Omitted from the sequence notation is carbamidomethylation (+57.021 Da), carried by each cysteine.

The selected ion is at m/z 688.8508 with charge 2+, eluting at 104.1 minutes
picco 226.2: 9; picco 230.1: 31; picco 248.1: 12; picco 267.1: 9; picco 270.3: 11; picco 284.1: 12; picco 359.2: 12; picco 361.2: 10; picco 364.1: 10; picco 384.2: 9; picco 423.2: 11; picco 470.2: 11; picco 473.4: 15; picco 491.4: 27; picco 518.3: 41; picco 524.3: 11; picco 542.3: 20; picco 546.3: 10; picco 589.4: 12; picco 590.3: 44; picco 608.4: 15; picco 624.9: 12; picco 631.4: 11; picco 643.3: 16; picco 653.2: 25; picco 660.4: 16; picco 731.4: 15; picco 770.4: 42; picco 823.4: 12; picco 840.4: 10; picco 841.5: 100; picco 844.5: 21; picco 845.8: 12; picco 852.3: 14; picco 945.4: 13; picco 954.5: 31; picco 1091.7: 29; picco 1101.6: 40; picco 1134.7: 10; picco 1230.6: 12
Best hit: QFFIAVEEEHK
Match confidence: 99%
Modifications: none; Monoisotopic mass: 1375.6772 Da; Error: +7.1 ppm; Matched intensity: 51%; From protein: Probable eukaryotic initiation factor 4A (CGC20_4560, A0A3S5H4X0); Residues: 244-254; Taxon: Leishmania donovani; Observed mass: 1375.687 Da; Residues the ladder does not order: V6-E7, E8-H10
Assignments: a(2)+ at 248.1; y(2)-NH3+ at 267.1; b(3)+ at 423.2; b(4)-H2O+ at 518.3; y(4)-H2O+ at 524.3; y(4)+ at 542.3; b(5)-H2O+ at 589.4; b(5)-NH3+ at 590.3; y(10)++ at 624.9; y(6)+ at 770.4; y(7)+ at 841.5; y(8)+ at 954.5; y(9)+ at 1101.6; b(10)+ at 1230.6

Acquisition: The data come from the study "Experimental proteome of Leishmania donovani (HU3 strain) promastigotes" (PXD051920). The sample derives from Leishmania donovani. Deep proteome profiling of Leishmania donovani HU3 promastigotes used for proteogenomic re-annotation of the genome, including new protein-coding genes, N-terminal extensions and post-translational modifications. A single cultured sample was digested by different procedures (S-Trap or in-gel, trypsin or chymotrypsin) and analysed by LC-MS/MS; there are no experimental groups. Sample details: strain: HU3; material: promastigote cells; time: mid-logarithmic growth phase; medium: RPMI with 10% fetal bovine serum and hemin. Digestion of the proteins employed trypsin. The instrument used was LTQ Orbitrap Velos. Fragments were measured at unit resolution, so match them within 0.5 m/z.